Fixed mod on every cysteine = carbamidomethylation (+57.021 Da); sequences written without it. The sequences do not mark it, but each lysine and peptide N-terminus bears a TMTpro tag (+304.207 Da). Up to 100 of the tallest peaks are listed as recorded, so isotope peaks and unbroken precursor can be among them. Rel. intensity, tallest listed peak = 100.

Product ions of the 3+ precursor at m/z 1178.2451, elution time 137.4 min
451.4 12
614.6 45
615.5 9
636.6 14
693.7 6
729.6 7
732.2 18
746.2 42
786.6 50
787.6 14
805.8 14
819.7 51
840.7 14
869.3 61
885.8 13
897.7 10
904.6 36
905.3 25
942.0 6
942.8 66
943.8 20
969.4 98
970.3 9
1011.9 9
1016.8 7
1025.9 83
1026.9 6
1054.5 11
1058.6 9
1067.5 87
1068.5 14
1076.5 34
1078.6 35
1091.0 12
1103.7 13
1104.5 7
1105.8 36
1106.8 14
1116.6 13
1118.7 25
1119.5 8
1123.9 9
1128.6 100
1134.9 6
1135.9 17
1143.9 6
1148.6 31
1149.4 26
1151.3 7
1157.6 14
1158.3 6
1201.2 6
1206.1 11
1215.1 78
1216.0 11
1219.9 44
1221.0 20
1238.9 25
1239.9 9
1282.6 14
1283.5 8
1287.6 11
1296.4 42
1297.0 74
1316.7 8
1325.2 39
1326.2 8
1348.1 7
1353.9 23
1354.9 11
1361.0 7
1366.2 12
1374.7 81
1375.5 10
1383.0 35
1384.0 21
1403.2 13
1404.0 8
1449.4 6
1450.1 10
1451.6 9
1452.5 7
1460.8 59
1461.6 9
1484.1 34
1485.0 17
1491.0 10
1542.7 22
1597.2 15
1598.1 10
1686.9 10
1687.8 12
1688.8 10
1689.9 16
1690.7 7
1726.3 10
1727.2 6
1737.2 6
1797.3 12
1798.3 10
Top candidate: TMVGFGPEDDHFVAELTYNYGVGDYK
Probability: 0.99
Modified residues: only the fixed ones | Precursor mass error: -0.5 ppm | Explained intensity: 51% | Backbone bonds with an ion: 22 of 25 | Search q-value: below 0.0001 | Measured neutral mass: 3531.713 Da | Residues whose order the peaks leave open: T1-V3, P7-E8
What each peak is: y1+ = 451.4 | y2+ = 614.6 | y2+ iso1 = 615.5 | b3+ = 636.6 | b4+ = 693.7 | y3+ = 729.6 | b11++ = 746.2 | y4+ = 786.6 | y4+ iso1 = 787.6 | b12++ = 819.7 | b5+ = 840.7 | b13++ = 869.3 | y5+ = 885.8 | b6+ = 897.7 | b14++ = 904.6 | y6+ = 942.8 | y6+ iso1 = 943.8 | b15++ = 969.4 | b16-H2O++ = 1016.8 | b16++ = 1025.9 | y16++ = 1091.0 | y7+ = 1105.8 | y7+ iso1 = 1106.8 | b8+ = 1123.9 | b19++ = 1215.1 | y8+ = 1219.9 | y8+ iso1 = 1221.0 | b9+ = 1238.9 | b9+ iso1 = 1239.9 | b20++ = 1296.4 | b10+ = 1353.9 | b10+ iso1 = 1354.9 | y9+ = 1383.0 | y9+ iso1 = 1384.0 | y23++ = 1449.4 | b24-H2O++ = 1451.6 | y10+ = 1484.1 | y10+ iso1 = 1485.0 | b11+ = 1491.0 | y11+ = 1597.2 | y11+ iso1 = 1598.1 | b13+ = 1737.2

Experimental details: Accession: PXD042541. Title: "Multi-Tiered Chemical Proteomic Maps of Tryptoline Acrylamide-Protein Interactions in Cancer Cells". Sampled organism(s): Homo sapiens. Sample details: strain: Ramos; material: cells. Enzymatic digestion was performed using trypsin. Which fragmentation method? CID. Fragments were measured at unit resolution, so match them within 0.5 m/z.